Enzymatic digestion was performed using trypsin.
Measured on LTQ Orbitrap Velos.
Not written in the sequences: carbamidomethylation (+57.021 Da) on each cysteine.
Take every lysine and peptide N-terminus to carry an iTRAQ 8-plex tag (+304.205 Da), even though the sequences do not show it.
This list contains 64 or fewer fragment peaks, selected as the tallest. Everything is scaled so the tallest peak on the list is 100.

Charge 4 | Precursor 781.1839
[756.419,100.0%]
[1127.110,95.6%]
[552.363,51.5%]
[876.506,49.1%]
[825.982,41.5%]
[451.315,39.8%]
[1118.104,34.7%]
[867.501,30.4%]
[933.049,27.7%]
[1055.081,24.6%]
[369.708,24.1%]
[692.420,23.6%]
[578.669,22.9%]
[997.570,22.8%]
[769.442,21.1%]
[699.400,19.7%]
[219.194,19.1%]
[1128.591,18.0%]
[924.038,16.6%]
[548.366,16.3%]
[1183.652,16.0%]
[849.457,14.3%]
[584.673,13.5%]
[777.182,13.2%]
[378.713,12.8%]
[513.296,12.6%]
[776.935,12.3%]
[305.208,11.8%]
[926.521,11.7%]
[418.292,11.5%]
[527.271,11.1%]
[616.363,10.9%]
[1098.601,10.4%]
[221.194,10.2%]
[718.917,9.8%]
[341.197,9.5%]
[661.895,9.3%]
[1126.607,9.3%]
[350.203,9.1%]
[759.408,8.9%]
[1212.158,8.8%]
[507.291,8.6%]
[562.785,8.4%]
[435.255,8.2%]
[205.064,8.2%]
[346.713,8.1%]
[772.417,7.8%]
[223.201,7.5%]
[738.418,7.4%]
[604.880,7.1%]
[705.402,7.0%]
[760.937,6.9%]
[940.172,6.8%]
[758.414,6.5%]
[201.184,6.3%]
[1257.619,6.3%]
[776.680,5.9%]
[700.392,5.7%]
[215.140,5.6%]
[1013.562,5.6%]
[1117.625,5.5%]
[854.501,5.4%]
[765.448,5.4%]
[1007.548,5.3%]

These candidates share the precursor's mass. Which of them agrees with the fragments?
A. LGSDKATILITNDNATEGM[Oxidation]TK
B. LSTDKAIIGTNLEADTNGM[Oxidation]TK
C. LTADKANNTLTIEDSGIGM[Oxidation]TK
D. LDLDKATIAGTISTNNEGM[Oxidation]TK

Option: C; peptide: LTADKANNTLTIEDSGIGM[Oxidation]TK.

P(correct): 99%
Marked peaks: {"int. GM[Oxidation]": 205.064, "int. TL": 215.140, "y3-H2O++": 341.197, "y4-CH4SO++": 346.713, "y3++": 350.203, "y4-H2O++": 369.708, "y4++": 378.713, "b1+": 418.292, "y5++": 435.255, "y1+": 451.315, "y2+": 552.363, "b6++": 604.880, "b7++": 661.895, "y4-CH4SO+": 692.420, "y3+": 699.400, "b4+": 705.402, "b8++": 718.917, "y4+": 756.419, "b9++": 769.442, "parent-H2O++++": 776.680, "parent-H2O++++ iso1": 776.935, "parent-H2O++++ iso2": 777.182, "b10++": 825.982, "b11-H2O++": 867.501, "b11++": 876.506, "b12-H2O++": 924.038, "y6+": 926.521, "b12++": 933.049, "b13++": 997.570, "y7+": 1013.562, "b14++": 1055.081, "b15++": 1098.601, "b16-H2O++": 1118.104, "b16++": 1127.110, "y8+": 1128.591, "b17++": 1183.652, "b18++": 1212.158, "y9+": 1257.619}